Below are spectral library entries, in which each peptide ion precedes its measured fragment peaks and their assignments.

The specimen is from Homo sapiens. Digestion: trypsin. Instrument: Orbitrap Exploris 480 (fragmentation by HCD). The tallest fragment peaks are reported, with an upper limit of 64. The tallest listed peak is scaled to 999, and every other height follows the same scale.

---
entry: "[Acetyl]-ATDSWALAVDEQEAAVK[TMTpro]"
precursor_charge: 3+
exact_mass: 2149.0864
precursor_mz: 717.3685
MZ: [110.07,114.06,120.08,136.08,143.12,157.13,159.09,171.11,175.12,183.15,185.13,197.09,199.07,201.09,215.10,217.08,230.11,230.17,232.18,233.18,240.10,241.08,245.08,256.17,258.11,258.12,274.12,286.10,286.14,304.11,305.21,312.12,330.13,355.12,373.14,381.14,388.29,389.17,399.15,403.73,417.16,418.30,451.32,502.18,550.39,576.37,585.23,603.24,618.33,621.43,656.27,674.28,689.45,692.46,699.42,735.42,806.46,821.50,919.54,1032.63,1272.71,1273.70,1276.72,1278.72]
i: [118,108,183,178,93,61,260,65,80,50,167,118,92,52,152,210,52,180,43,94,99,50,114,98,144,47,50,172,63,92,205,285,179,49,69,117,105,60,278,76,230,110,999,43,534,44,194,65,84,306,58,83,48,171,161,86,207,65,148,43,48,74,52,101]
assignment: [null,"b1",null,null,"int(AV-CO)","int(AL-CO)","immonium W","int(AV)",null,null,"int(AL)","b2-H2O","int(TD-H2O)","int(EA)","b2","int(TD)","int(EQ-CO)",null,null,null,"int(EQ-H2O)",null,"int(DE)","int(ALA)","int(EQ)","int(WA)","int(SW)","int(TDS-H2O)","int(AVD)","int(TDS)","intact tag","b3-H2O","b3","int(DEQ-H2O)","int(DEQ)",null,null,"a4","b4-H2O",null,"b4",null,"y1","int(DEQE)","y2",null,"b5-H2O","b5",null,"y3","b6-H2O","b6",null,"y4",null,null,null,"y5",null,null,null,null,null,null]
Match confidence: 0.99

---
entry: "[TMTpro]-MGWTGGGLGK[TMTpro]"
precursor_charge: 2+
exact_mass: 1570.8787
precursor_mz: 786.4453
MZ: [110.07,112.09,115.09,116.07,120.08,136.08,155.08,158.09,169.10,169.13,173.13,173.15,175.12,199.11,201.12,207.11,212.10,213.09,216.10,226.66,227.10,230.17,232.18,233.18,235.11,303.18,305.21,323.23,376.25,376.29,388.29,404.28,408.26,417.22,433.27,436.26,451.32,468.28,493.28,502.80,503.35,508.34,547.35,548.37,578.35,579.38,599.32,633.35,651.36,668.89,679.36,703.39,712.40,780.40,792.49,893.54,987.49,988.49,1064.55,1136.64,1336.78,1411.75,1415.75,1416.76]
i: [999,112,128,81,467,518,101,120,54,86,60,80,561,62,71,100,74,57,95,63,133,629,104,311,94,169,708,300,71,126,405,174,118,199,95,198,400,183,129,54,86,177,56,95,62,59,154,56,121,61,75,59,94,62,101,74,90,94,65,66,63,108,70,107]
assignment: [null,null,null,null,null,null,null,null,null,null,null,null,null,null,null,null,null,null,null,null,null,null,null,null,null,null,"intact tag",null,null,null,null,null,"a1",null,null,"b1","y1",null,"b2",null,null,"y2",null,null,null,null,null,null,"a3",null,"b3",null,null,"b4","y6","y7",null,null,"b8","y9",null,null,null,null]
Match confidence: 0.99

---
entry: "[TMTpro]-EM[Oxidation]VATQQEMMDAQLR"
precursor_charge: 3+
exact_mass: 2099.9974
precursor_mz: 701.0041
MZ: [110.07,112.09,115.09,119.08,120.08,136.08,155.08,158.09,167.08,169.10,173.09,175.12,183.15,195.08,213.09,216.10,230.11,230.17,232.18,233.18,239.11,240.10,241.08,255.15,258.11,259.15,271.18,272.17,288.20,291.15,294.69,305.21,323.23,388.29,416.26,434.26,436.25,451.32,487.30,517.29,581.29,586.34,602.33,616.36,634.37,635.37,646.39,652.37,680.36,687.40,733.37,751.40,814.48,815.48,852.44,864.41,975.43,993.45,1104.48,1121.51,1240.70,1241.69,1244.71,1246.71]
i: [999,163,159,115,184,225,131,157,81,114,116,732,86,83,213,250,126,396,92,181,112,192,92,287,115,131,118,153,89,338,105,499,135,144,83,576,374,290,656,256,877,120,283,237,282,369,188,158,546,173,314,300,87,94,144,378,84,296,122,204,90,152,135,160]
assignment: [null,"immonium R-NH3",null,null,null,null,"int(AT-H2O)","y1-NH3",null,null,"int(AT)","y1",null,null,null,null,"int(TQ)",null,null,null,null,"int(QE-H2O)",null,null,"int(QE)",null,"y2-NH3",null,"y2",null,null,"intact tag",null,null,"y3","b1",null,null,"y4","b2-CH4SO","b2",null,"y5","b3-CH4SO",null,null,null,"a3","b3","b4-CH4SO","y6","b4",null,null,"b5","y7","y8-H2O","y8","y9-NH3","y9",null,null,null,null]
Match confidence: 0.99

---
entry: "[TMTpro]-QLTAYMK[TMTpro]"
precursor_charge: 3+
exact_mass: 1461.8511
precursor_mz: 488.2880
MZ: [110.07,112.09,116.07,119.05,120.08,136.08,158.09,169.13,175.12,187.14,197.13,197.92,198.93,203.14,207.11,219.11,230.17,232.14,232.18,233.18,248.19,251.17,255.14,267.12,305.21,306.69,306.90,315.20,322.24,323.23,324.21,348.26,376.25,380.72,388.29,405.28,408.26,418.30,433.27,436.26,451.32,452.25,461.30,468.28,518.36,537.30,538.35,546.36,555.31,565.36,582.36,583.32,603.38,617.39,619.41,629.39,647.40,650.32,654.38,690.45,700.43,718.44,745.42,779.37]
i: [356,34,32,70,359,999,56,117,130,50,59,65,101,29,39,104,114,42,27,44,27,29,34,34,268,27,30,67,38,91,28,47,34,27,67,52,44,80,651,165,515,28,30,35,46,27,27,226,50,59,223,59,36,44,31,170,147,27,45,41,52,162,44,32]
assignment: [null,null,null,null,null,"immonium Y",null,null,null,null,null,null,null,null,null,null,null,null,null,null,null,null,null,null,"intact tag",null,null,null,null,null,null,null,null,null,null,"a1",null,null,"b1",null,"y1",null,null,null,"a2",null,null,"b2",null,null,"y2",null,null,null,"a3","b3-H2O","b3",null,null,"a4","b4-H2O","b4","y3",null]
Match confidence: 0.99

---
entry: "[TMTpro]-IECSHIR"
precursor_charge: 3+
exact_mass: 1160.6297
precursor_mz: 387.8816
MZ: [110.07,112.09,115.09,116.07,120.07,120.08,136.08,137.06,145.08,150.09,151.10,157.11,158.09,166.09,169.13,173.15,175.12,176.07,179.08,185.10,195.66,203.12,207.64,213.13,223.16,225.10,226.67,230.17,233.18,251.12,251.15,253.17,271.10,271.18,272.13,273.11,288.20,304.16,304.21,304.23,305.21,310.10,322.24,323.23,328.11,360.26,372.22,390.30,408.24,418.30,420.24,425.26,436.26,439.14,451.32,474.25,512.29,547.34,598.28,615.30,650.35,726.34,729.50,744.35]
i: [999,102,71,61,76,375,257,102,43,43,46,34,118,70,33,35,598,33,49,32,125,246,52,98,44,99,45,94,46,67,49,68,218,36,57,43,229,36,33,34,765,35,103,115,33,45,118,164,37,356,74,131,40,38,124,135,120,122,33,140,37,59,32,154]
assignment: ["immonium H","immonium R-NH3",null,null,null,null,null,null,null,null,null,"y1-H2O","y1-NH3",null,null,null,"y1",null,null,null,null,null,null,"y3++","int(HI-CO)","int(SH)",null,null,null,null,"int(HI)",null,null,"y2-NH3",null,null,"y2",null,null,null,"intact tag","int(CSH-H2O)",null,null,"int(CSH)",null,null,"a1","y3-NH3","b1",null,"y3",null,null,null,null,"y4","b2","y5-NH3","y5","b3","y6-H2O",null,"y6"]
Match confidence: 0.99